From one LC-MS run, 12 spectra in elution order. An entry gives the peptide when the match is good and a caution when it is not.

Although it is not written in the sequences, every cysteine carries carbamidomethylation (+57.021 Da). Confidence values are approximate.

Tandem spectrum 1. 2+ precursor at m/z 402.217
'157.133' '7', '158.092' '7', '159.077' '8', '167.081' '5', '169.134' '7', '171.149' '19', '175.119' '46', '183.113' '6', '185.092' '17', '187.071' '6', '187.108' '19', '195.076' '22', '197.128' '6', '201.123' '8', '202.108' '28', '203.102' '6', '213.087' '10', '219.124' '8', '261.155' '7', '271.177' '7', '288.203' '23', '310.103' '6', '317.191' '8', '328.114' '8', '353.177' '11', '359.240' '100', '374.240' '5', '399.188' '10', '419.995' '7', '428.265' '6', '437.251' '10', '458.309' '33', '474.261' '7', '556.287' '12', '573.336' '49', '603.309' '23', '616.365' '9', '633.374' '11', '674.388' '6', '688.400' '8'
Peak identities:
mz,ion
175.12,y1 +R
288.20,y2 +L
573.34,y5 +GID
674.39,y6 +T
158.09,y1-NH3
271.18,y2-NH3
213.09,b2-H2O
203.10,a2
Plausible peptides:
#1 ETGIDLR - 0.75

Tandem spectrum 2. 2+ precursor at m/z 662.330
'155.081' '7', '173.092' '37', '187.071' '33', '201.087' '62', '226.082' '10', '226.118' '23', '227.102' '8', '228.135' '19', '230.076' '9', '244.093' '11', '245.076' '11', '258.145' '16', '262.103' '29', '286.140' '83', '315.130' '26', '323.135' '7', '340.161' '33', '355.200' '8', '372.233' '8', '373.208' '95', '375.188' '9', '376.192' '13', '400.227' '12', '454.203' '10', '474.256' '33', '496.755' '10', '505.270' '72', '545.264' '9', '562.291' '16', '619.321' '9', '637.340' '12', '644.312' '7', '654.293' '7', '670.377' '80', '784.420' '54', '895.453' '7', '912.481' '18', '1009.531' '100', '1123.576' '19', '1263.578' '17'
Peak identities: nothing assigned
Plausible peptides: unidentified

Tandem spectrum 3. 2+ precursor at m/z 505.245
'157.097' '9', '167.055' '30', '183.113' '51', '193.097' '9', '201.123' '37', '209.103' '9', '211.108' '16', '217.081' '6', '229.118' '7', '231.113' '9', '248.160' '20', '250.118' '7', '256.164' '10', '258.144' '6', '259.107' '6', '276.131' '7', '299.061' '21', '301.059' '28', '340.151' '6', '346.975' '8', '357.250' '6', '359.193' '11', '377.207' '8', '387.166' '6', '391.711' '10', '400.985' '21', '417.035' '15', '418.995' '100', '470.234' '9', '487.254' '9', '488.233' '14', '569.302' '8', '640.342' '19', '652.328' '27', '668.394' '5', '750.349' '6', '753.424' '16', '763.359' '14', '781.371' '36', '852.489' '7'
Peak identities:
mz,ion
248.16,y2 +TK
652.33,y5 +FQE
781.37,y6 +E
229.12,b2 +EV
359.19,y3-H2O
487.25,y4-H2O
488.23,y4-NH3
763.36,y6-H2O
211.11,b2-H2O
340.15,b3-H2O
201.12,a2
Plausible peptides:
#1 EVEFQETK - 0.90
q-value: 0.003
Order not shown by the fragments: E1-V2, F4-E6, T7-K8

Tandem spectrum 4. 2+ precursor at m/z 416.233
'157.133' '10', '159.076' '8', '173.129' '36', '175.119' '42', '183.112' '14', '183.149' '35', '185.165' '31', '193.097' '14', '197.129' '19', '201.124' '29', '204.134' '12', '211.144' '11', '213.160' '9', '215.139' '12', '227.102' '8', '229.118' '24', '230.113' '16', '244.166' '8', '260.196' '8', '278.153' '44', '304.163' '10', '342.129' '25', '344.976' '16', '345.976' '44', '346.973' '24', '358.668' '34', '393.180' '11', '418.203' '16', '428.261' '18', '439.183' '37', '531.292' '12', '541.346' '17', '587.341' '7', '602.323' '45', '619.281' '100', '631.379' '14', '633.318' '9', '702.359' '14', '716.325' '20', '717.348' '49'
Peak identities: nothing assigned
Plausible peptides: unknown

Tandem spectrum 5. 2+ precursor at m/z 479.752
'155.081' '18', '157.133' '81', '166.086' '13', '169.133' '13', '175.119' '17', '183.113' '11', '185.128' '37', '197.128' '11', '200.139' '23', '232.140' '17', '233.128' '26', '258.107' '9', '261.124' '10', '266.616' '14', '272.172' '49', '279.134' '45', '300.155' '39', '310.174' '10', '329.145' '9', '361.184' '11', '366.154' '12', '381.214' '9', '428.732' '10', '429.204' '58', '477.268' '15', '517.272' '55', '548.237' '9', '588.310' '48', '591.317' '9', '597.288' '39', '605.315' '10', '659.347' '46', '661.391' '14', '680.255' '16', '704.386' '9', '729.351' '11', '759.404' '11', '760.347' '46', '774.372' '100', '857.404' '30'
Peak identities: nothing assigned
Plausible peptides: none found

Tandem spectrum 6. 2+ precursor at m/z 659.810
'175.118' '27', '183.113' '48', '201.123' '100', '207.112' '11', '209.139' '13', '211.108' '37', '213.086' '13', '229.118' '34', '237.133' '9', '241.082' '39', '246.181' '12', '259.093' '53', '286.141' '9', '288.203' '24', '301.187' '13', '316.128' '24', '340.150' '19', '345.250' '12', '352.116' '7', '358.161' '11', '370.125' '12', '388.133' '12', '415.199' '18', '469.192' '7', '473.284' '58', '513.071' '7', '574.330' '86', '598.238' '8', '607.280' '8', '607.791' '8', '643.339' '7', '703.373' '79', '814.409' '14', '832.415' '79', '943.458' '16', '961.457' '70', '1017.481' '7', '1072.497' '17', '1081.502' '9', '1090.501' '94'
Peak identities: nothing assigned
Plausible peptides: unknown

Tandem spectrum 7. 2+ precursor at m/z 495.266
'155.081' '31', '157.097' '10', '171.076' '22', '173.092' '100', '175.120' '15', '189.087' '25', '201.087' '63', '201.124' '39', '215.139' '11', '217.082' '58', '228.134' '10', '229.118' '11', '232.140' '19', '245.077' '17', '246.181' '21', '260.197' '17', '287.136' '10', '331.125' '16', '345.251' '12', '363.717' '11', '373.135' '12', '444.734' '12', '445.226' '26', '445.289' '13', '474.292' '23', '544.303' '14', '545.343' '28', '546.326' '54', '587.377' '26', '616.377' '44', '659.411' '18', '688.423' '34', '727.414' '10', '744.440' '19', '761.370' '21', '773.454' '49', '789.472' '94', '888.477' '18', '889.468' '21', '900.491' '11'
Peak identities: nothing assigned
Plausible peptides: not identified

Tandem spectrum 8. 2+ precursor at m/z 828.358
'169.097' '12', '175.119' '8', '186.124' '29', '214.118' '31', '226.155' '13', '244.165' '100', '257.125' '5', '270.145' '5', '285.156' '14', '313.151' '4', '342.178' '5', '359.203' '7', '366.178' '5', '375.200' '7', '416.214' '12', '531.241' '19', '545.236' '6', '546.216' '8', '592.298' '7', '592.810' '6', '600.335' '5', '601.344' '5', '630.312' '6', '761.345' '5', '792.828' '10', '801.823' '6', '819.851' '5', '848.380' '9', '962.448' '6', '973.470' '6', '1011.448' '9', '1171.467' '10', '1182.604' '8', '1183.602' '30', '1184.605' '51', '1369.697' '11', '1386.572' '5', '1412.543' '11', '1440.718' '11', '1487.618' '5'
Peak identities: nothing assigned
Plausible peptides: none found

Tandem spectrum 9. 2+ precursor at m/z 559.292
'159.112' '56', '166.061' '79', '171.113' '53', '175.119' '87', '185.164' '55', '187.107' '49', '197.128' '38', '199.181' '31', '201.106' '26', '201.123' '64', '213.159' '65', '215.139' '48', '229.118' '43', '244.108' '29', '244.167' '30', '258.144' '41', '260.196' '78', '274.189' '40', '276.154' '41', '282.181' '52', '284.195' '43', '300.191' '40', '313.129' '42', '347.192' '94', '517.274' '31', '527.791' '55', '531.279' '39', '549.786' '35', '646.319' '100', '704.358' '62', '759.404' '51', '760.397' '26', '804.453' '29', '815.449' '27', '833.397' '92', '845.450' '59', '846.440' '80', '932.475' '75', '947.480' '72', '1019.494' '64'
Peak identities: nothing assigned
Plausible peptides: no reliable match

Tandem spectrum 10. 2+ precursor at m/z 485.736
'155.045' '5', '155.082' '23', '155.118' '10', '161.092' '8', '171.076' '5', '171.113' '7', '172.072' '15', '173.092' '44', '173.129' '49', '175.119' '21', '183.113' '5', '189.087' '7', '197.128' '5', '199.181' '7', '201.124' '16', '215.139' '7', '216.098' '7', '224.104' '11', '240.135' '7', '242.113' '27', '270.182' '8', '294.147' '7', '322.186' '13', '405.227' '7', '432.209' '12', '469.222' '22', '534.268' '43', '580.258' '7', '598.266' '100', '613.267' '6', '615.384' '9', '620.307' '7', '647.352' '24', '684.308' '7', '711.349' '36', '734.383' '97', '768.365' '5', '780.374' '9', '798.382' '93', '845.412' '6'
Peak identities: nothing assigned
Plausible peptides: unidentified

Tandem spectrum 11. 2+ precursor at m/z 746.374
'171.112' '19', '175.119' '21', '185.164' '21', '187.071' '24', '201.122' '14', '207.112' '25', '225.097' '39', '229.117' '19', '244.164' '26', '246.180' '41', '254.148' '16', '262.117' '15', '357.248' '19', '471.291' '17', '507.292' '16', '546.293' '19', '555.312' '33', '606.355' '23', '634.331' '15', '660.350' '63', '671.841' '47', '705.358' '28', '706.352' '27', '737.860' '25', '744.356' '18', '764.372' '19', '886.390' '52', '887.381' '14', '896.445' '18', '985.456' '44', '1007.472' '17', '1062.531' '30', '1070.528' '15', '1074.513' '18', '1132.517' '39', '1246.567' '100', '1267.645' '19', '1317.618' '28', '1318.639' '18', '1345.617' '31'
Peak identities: nothing assigned
Plausible peptides: unassigned

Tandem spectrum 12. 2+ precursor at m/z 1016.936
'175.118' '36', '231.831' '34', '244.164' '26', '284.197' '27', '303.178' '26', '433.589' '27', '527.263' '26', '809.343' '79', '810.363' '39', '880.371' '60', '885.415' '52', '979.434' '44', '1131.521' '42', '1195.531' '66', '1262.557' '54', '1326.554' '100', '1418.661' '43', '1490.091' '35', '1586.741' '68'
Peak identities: nothing assigned
Plausible peptides: unidentified

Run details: The specimen is from Aquifex aeolicus. Experimental condition: strain: VF5; material: cells; medium: SME mineral medium with thiosulfate under H2/CO2; time: late exponential phase; extract: total protein extract (5% SDS), S-Trap digestion. Peptides were generated by digestion with trypsin. The peptide ions were fragmented by HCD; the mass spectrometer was Q Exactive.